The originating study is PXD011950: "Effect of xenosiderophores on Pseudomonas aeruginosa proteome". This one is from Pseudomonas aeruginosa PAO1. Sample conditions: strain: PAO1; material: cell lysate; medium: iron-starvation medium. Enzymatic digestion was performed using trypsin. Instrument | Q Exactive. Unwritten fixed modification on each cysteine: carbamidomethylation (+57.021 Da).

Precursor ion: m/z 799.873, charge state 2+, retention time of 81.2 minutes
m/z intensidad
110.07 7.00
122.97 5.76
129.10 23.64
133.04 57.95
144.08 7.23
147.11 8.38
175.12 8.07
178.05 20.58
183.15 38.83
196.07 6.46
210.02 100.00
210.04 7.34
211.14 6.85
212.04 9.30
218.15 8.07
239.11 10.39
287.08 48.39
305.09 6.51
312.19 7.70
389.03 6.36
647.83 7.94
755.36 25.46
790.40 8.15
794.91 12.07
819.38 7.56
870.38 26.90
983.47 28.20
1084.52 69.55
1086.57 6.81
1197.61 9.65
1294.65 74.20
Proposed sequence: GSCPITLDYTSADAK (near certain)
Chemical formula: C67H107N17O26S
Calculated mass: 1597.7294 Da
Share of listed intensity explained: 67%
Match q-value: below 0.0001
Order not fixed by the main ion series: G1-C3, Y9-D13
Ions assigned:
ion	m/z
y1+	147.11
y2+	218.15
y7+	755.36
y8+	870.38
y9+	983.47
y10+	1084.52
y11+	1197.61
y12+	1294.65
y12++	647.83
b3+	305.09
y1-H2O+	129.10
b3-H2O+	287.08
internal PI-CO	183.15
internal PI	211.14
internal PIT	312.19
immonium C(cam)	133.04